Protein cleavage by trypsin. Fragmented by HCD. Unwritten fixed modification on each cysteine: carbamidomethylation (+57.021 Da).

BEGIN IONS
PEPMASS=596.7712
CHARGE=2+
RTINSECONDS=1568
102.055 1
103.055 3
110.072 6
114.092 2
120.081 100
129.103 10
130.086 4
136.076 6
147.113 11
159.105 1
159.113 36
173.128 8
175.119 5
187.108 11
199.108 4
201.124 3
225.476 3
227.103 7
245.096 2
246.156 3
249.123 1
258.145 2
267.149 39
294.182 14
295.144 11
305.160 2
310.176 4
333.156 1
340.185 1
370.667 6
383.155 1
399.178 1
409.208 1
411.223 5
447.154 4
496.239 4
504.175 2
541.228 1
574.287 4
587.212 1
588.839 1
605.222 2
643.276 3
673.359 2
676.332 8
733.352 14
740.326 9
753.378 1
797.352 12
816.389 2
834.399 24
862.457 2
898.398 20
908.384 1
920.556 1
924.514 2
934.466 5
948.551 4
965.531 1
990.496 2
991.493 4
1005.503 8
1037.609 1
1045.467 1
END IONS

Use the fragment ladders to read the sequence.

A precursor at m/z 596.7712 with charge 2+ means a neutral mass of 1191.528 Da.

y ladder as read from the C-terminus, with water plus a proton (19.018) as the base:
y1 147.113: +128.095 = K
y2 294.182: +147.069 = F
y3 409.208: +115.026 = D
y4 496.239: +87.031 = S
y5 643.276: +147.037 = M(+15.99)
y6 740.326: +97.050 = P
y7 797.352: +57.026 = G
y8 898.398: +101.046 = T
y9 1045.467: +147.069 = F
Delta mass, final y ion to intact peptide (MH+): 147.07 = F

The matching peptide is FFTGPM(+15.99)SDFK; 1191.527 Da is its calculated mass.

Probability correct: 0.99
Explained peaks: y1 (147.113) | y2 (294.182) | y3 (409.208) | y4 (496.239) | y5 (643.276) | y6 (740.326) | y6 2+ (370.667) | y7 (797.352) | y7 2+ (399.178) | y8 (898.398) | y9 (1045.467) | b2 (295.144) | y1-H2O (129.103) | y1-NH3 (130.086) | y6-CH4SO (676.332) | y7-CH4SO (733.352) | y8-CH4SO (834.399) | a2 (267.149) | PM(+15.99) internal (245.096) | FT internal (249.123) | PM(+15.99)SD internal (447.154) | imm. F (120.081)